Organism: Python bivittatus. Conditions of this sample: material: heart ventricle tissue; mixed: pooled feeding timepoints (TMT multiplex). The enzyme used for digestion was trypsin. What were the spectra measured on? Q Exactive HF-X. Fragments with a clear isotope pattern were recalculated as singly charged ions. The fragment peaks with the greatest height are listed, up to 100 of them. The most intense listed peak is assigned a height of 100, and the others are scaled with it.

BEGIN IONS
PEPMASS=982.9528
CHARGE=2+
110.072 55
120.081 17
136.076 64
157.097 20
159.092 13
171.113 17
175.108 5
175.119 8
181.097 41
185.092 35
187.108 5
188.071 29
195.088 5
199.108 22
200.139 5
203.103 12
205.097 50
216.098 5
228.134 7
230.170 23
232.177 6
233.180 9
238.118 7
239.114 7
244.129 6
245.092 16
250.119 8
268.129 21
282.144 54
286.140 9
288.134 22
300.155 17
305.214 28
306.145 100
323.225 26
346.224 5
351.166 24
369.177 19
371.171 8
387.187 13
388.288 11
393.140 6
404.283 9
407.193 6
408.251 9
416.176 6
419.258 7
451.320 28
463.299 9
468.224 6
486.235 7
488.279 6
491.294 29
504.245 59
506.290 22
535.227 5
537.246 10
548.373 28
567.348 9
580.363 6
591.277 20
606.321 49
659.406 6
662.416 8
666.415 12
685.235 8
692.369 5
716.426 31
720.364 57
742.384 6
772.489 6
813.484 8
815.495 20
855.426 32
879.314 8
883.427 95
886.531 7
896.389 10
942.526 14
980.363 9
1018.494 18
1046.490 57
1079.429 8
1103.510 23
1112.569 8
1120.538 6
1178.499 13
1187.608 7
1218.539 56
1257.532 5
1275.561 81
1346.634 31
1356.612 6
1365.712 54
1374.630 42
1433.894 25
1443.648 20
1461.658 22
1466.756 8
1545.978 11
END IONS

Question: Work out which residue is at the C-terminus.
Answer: Tryptophan, i.e. W.

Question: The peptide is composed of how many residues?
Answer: The peptide has 14 residues.

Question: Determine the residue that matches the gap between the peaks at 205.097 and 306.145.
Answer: It works out to 101.048, which fits threonine (T) (residue mass 101.048).

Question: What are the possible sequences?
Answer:
  [+304.2071]-WDNYYGDGVSPTTW | 0.99

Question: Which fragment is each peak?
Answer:
immonium Y 136.076
int(GV) 157.097
immonium W 159.092
int(PT-CO) 171.113
int(TT-CO) 175.108
int(PT-H2O) 181.097
int(SP) 185.092
int(VS) 187.108
int(PT) 199.108
int(TT) 203.103
y_1 205.097
int(GVS) 244.129
int(SPT-H2O) 268.129
int(PTT-H2O) 282.144
int(SPT) 286.140
y_2-H2O 288.134
int(PTT) 300.155
cleaved tag 305.214
y_2 306.145
int(SPTT) 387.187
int(DNY) 393.140
y_3 407.193
a_1 463.299
y_4-H2O 486.235
b_1 491.294
y_4 504.245
y_5 591.277
b_2 606.321
a_3 692.369
b_3 720.364
a_4 855.426
b_4 883.427
a_5 1018.494
b_5 1046.490
b_6 1103.510
b_7 1218.539
b_8 1275.561
a_9 1346.634
b_9-H2O 1356.612
b_9 1374.630
b_10-H2O 1443.648
b_10 1461.658

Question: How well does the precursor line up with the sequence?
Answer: Taking 982.9529 as the calculated m/z, the error equals -0.1 ppm.